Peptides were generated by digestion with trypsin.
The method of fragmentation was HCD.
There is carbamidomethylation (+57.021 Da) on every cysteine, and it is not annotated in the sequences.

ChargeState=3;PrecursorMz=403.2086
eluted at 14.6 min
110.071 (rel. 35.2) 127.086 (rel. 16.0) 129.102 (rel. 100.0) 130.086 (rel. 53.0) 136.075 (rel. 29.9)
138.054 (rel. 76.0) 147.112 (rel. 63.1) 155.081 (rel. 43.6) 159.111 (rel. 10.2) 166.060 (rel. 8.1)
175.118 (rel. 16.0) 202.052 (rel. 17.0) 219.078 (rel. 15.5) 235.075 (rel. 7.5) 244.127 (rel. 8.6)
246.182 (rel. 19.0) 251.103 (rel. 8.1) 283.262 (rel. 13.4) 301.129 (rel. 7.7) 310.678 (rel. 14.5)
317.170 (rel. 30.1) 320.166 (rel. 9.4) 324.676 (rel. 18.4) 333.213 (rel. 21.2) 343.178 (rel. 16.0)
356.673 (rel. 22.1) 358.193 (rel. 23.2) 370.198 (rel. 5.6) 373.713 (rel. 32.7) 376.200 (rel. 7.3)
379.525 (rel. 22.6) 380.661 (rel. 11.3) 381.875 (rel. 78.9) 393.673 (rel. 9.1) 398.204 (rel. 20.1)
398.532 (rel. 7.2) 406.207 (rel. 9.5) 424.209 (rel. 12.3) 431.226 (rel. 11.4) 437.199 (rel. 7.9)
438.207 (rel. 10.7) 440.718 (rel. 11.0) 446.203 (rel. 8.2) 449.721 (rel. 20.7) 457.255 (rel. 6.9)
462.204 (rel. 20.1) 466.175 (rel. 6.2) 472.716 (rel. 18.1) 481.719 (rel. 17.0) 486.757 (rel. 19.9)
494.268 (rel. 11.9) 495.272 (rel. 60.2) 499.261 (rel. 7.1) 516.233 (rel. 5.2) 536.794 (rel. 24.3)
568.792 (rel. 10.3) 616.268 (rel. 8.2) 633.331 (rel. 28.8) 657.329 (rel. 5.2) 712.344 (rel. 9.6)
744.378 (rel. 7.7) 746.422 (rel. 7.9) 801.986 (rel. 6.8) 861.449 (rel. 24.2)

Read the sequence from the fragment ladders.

Neutral mass 1206.604 Da (precursor m/z 403.2086, 3+).

y series, reading in from the C-terminus, initial value water plus a proton (19.018):
y1 147.112: +128.094 = K
y2 246.182: +99.070 = V
y3 333.213: +87.031 = S
y5 633.331: +300.118 = a mass that would fit H + Y, or N + W
y6 746.422: +113.091 = L/I
y7 861.449: +115.027 = D
From the last y ion up to MH+: 346.16 = residues left unassigned

We read the b series from the N-terminus, starting from a proton (1.007):
b2 219.078: +218.071 = a mass that would fit A + M(+15.99), or M + S
b4 462.204: +243.126 = a mass that would fit D + K, or R + S
b6 712.344: +250.140 = a mass that would fit H + L/I

Across the two ladders, b 219.078 to the complement of y 861.449: 128.09 = K
Across the two ladders, b 712.344 to the complement of y 633.331: 137.06 = H
Across the two ladders, b 712.344 to the complement of y 333.213: 163.06 = Y

Together the steps give <218.071>KDLHYSVK, with each open stretch written as its mass. Any L could be I.

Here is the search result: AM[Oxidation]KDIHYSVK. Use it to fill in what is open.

218.071: AM[Oxidation], 218.073 by calculation
Total: 1206.607 Da calculated, 1206.604 Da from the precursor.

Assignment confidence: 0.99
Peak identities: {"129.10": "y1-H2O", "381.88": "prec-CH4SO³⁺", "147.11": "y1", "495.27": "y8²⁺", "130.09": "y1-NH3", "155.08": "b2-CH4SO", "110.07": "Imm-H", "373.71": "y6²⁺", "317.17": "y5²⁺", "136.08": "Imm-Y", "633.33": "y5", "536.79": "y9-CH4SO²⁺", "861.45": "y7", "356.67": "b6²⁺", "333.21": "y3", "398.20": "b4-CH4SO", "462.20": "b4", "486.76": "y8-NH3²⁺", "246.18": "y2", "472.72": "b8-H2O²⁺", "481.72": "b8²⁺", "219.08": "b2", "494.27": "internal KDIH", "431.23": "y7²⁺", "438.21": "b7²⁺", "568.79": "y9²⁺", "712.34": "b6", "244.13": "internal KD", "251.10": "internal YS", "746.42": "y6", "301.13": "internal HY"}